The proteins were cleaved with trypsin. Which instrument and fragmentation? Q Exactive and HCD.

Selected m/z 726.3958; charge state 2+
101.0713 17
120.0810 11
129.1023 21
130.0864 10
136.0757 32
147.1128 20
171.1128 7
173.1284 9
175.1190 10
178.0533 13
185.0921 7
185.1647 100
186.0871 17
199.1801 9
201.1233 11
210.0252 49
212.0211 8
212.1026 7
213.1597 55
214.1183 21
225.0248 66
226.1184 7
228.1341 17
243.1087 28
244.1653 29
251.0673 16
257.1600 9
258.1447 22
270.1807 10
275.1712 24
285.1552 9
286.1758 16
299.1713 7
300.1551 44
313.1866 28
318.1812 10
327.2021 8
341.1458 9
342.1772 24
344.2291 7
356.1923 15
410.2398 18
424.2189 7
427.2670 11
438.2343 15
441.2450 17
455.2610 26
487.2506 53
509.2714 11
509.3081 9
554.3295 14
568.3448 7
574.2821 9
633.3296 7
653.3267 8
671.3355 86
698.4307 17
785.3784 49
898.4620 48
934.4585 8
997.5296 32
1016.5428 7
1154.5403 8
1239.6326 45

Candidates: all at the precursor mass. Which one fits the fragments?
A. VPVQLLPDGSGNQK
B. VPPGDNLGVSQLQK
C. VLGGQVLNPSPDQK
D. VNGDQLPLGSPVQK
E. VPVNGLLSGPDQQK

C fits best.

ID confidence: firm, 99%
Annotation: [(101.0713, "immonium Q"), (129.1023, "y1-H2O"), (130.0864, "y1-NH3"), (147.1128, "y1"), (171.1128, "int LG"), (185.0921, "int PS"), (185.1647, "a2"), (186.0871, "int GQ"), (212.1026, "int NP"), (213.1597, "b2"), (228.1341, "int QV"), (243.1087, "int GGQ"), (257.1600, "y2-H2O"), (258.1447, "y2-NH3"), (270.1807, "b3"), (275.1712, "y2"), (285.1552, "int GQV"), (327.2021, "b4"), (341.1458, "int PDQ"), (342.1772, "int GGQV"), (356.1923, "int LGGQ"), (427.2670, "a5"), (438.2343, "b5-NH3"), (455.2610, "b5"), (487.2506, "y4"), (554.3295, "b6"), (574.2821, "y5"), (653.3267, "y6-H2O"), (671.3355, "y6"), (785.3784, "y7"), (898.4620, "y8"), (997.5296, "y9"), (1239.6326, "y12")]